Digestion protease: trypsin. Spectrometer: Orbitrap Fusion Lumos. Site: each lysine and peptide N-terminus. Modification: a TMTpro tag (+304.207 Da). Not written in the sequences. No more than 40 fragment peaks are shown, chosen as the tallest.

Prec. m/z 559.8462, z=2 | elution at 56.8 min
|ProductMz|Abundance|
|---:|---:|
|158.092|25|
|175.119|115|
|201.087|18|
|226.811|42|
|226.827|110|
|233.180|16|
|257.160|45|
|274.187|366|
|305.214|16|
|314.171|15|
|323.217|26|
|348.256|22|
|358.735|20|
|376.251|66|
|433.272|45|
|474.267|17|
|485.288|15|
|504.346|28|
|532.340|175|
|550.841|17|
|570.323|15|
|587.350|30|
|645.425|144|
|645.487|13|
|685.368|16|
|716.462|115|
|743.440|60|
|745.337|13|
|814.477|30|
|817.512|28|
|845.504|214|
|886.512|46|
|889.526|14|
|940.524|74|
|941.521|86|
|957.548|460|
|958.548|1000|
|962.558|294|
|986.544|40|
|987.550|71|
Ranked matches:
* AGVLAEVR: very strong
Mods: only the fixed ones | Calculated mass: 1117.6780 Da | Explained intensity: 39% | Bonds covered: 7 of 7 | Observed mass: 1117.678 Da | Order not fixed by the main ion series: none
Fragment annotation: 274.187 y2+; 845.504 b6+; 532.340 b3+; 645.425 b4+; 175.119 y1+; 716.462 b5+; 376.251 b1+; 743.440 y7+; 257.160 y2-NH3+; 433.272 b2+; 587.350 y5+; 504.346 a3+; 817.512 a6+; 158.092 y1-NH3+; 348.256 a1+; 474.267 y4+; 550.841 precursor-H2O++; 305.214 whole tag; 314.171 internal-LAE; 570.323 y5-NH3+